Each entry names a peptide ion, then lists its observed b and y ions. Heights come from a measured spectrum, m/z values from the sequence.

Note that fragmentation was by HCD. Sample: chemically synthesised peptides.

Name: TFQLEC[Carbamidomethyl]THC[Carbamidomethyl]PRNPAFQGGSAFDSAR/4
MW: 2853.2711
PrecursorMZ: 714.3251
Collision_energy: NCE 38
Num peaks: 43
175.119 39 y1
246.156 7 y2
249.123 28 b2
298.145 7 y5^2+
333.188 100 y3
333.664 1 y6^2+
377.180 22 y7^2+
377.182 22 b3
448.215 54 y4
490.266 3 b4
498.231 1 y10^2+
509.227 1 b8^2+
589.242 2 b9^2+
595.283 68 y5
607.283 1 y12^2+
619.309 4 b5
655.810 2 y13^2+
666.321 30 y6
715.819 3 b11^2+
753.353 18 y7
772.840 12 b12^2+
790.882 1 y15^2+
810.374 22 y8
821.367 9 b13^2+
839.408 12 y16^2+
841.371 1 b22^3+
856.885 17 b14^2+
867.396 66 y9
869.392 6 y23^3+
918.415 2 y24^3+
919.424 8 y17^2+
930.419 6 b15^2+
987.953 5 y18^2+
994.449 3 b16^2+
995.454 10 y10
1017.446 3 b8
1038.477 3 y19^2+
1118.492 3 y20^2+
1142.522 7 y11
1177.476 5 b9
1183.013 2 y21^2+
1213.560 3 y12
1310.612 4 y13

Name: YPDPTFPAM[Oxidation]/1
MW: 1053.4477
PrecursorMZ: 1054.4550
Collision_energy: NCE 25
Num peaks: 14
166.053 3 y1
237.090 2 y2
261.123 2 b2
334.143 53 y3
376.150 5 b3
473.203 2 b4
481.212 18 y4
574.251 8 b5
679.312 35 y6
721.319 100 b6
794.339 5 y7
818.372 4 b7
889.409 17 b8
891.392 6 y8

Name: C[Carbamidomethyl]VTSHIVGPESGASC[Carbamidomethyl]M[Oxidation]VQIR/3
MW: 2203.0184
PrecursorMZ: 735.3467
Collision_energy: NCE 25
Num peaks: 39
175.119 27 y1
260.106 11 b2
288.203 26 y2
411.702 28 y6^2+
416.262 26 y3
455.218 45 y7^2+
476.239 6 b9^2+
490.736 12 y8^2+
515.330 20 y4
519.247 19 y9^2+
540.761 25 b10^2+
562.763 29 y10^2+
584.277 17 b11^2+
585.245 6 b5
612.788 31 b12^2+
648.306 32 b13^2+
662.365 26 y5
675.811 31 y12^2+
691.822 19 b14^2+
698.329 24 b6
704.321 59 y13^2+
753.856 7 y14^2+
771.837 4 b15^2+
797.397 89 b7
822.396 58 y6
854.419 33 b8
894.889 5 b17^2+
909.428 100 y7
922.443 6 y17^2+
958.919 5 b18^2+
972.967 30 y18^2+
980.465 34 y8
1015.461 7 b19^2+
1037.487 38 y9
1080.514 24 b10
1124.519 30 y10
1167.546 5 b11
1224.568 14 b12
1295.605 18 b13